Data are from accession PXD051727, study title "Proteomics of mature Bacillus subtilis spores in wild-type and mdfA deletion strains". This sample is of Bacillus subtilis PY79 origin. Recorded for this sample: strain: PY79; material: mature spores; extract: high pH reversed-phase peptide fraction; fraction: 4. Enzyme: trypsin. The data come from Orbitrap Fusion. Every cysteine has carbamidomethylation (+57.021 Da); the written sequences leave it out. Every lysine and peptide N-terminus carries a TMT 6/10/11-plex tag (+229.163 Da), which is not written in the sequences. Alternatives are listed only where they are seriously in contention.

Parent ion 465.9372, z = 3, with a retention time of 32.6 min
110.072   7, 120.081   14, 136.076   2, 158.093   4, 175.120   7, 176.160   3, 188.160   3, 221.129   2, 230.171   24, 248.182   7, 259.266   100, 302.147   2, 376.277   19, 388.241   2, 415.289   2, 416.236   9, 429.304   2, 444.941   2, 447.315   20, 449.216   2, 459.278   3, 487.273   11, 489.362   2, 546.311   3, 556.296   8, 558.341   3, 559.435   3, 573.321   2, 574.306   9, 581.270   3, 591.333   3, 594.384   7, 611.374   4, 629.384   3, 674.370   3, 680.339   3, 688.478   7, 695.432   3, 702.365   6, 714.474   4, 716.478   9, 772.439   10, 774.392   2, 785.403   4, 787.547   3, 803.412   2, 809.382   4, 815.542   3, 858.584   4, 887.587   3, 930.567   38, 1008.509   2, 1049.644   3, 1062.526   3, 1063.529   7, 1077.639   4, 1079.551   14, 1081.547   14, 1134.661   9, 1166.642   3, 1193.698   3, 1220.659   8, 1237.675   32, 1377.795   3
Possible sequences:
1. KEVDFGSR (0.99)
Matched intensity: 28% | Backbone bonds with an ion: 7 of 7 | From protein: Uncharacterized protein YbxB (ybxB, P37872) | Protein's organism: Bacillus subtilis | Observed mass: 1394.790 Da
Assigned peaks:
175.120	y1 +R
581.270	y5
680.339	y6 +V
809.382	y7 +E
716.478	b2 +KE
815.542	b3 +V
930.567	b4 +D
1077.639	b5 +F
1134.661	b6 +G
158.093	y1-NH3
302.147	y3-NH3
449.216	y4-NH3
559.435	a1
688.478	a2
787.547	a3
1049.644	a5
120.081	imm F
230.171	cleaved tag